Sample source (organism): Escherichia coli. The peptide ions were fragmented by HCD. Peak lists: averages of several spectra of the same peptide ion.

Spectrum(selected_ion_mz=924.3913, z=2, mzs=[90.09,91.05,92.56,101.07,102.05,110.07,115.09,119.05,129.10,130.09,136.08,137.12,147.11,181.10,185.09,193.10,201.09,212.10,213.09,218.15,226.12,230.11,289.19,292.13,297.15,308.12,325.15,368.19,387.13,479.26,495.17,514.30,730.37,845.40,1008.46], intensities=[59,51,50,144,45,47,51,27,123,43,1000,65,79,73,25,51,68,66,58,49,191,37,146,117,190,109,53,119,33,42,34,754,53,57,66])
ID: SGYQTCAEYDTDPQAAK, probability 0.99
PTMs: none; Theoretical neutral mass: 1846.7680 Da; Bond coverage: 8 of 16; Source protein: Osmotically-inducible putative lipoprotein OsmE (osmE, P0ADB1); Organism: Escherichia coli
Fragment matches: 147.11 = y(1) | 218.15 = y(2) | 289.19 = y(3) | 514.30 = y(5) | 730.37 = y(7) | 845.40 = y(8) | 1008.46 = y(9) | 308.12 = b(3) | 129.10 = y(1)-H2O | 130.09 = y(1)-NH3 | 185.09 = internal-DP-CO | 201.09 = internal-AE | 212.10 = internal-QT-H2O | 213.09 = internal-DP | 226.12 = internal-PQ | 230.11 = internal-QT | 292.13 = internal-YQ | 297.15 = internal-PQA | 368.19 = internal-PQAA | 495.17 = internal-YDTD | 101.07 = imm Q | 102.05 = imm E | 136.08 = imm Y